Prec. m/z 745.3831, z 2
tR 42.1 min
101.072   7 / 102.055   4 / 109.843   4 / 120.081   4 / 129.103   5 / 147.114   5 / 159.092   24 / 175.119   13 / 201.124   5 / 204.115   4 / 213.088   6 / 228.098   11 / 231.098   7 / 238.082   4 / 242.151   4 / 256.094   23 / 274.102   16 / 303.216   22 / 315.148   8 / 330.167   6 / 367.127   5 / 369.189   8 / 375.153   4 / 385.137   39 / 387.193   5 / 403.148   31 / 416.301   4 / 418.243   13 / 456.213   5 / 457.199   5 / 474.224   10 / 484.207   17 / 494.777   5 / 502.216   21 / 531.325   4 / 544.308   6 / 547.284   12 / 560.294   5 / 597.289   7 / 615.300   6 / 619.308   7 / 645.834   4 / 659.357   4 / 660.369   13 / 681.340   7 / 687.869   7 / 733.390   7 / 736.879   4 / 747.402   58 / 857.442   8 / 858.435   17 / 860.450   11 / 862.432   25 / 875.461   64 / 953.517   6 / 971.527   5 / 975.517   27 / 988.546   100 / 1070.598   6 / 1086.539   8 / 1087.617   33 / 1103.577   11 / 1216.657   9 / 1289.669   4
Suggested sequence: DGTEVLQSIEDRK (firm)
Mods: none
Molecular formula: C61H104N18O25
Calculated mass: 1488.7420 Da
Share of listed intensity explained: 71%
Species: Saccharomyces cerevisiae
Observed mass: 1488.752 Da
Fragment assignments:
y1: 147.114
y2: 303.216
y3: 418.243
y4: 547.284
y5: 660.369
y6: 747.402
y7: 875.461
y8: 988.546
y8²⁺: 494.777
y9: 1087.617
y9²⁺: 544.308
y10: 1216.657
y11²⁺: 659.357
y12²⁺: 687.869
b3: 274.102
b4: 403.148
b5: 502.216
b6: 615.300
y1-H2O: 129.103
y7-NH3: 858.435
y8-NH3: 971.527
y9-NH3: 1070.598
b3-H2O: 256.094
b4-H2O: 385.137
b5-H2O: 484.207
b6-H2O: 597.289
a4: 375.153
a5: 474.224
internal-SI: 201.124
internal-TE-H2O: 213.088
internal-TE: 231.098
internal-LQ: 242.151
internal-TEV: 330.167
imm. Q: 101.072
imm. E: 102.055

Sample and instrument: The sample was prepared from Saccharomyces cerevisiae. Sample conditions: material: mitochondria; genotype: fmp40 deletion; method: Orbitrap Exploris 480, DDA positive mode. The peptides come from proteins digested with trypsin. Peptide fragmentation: HCD.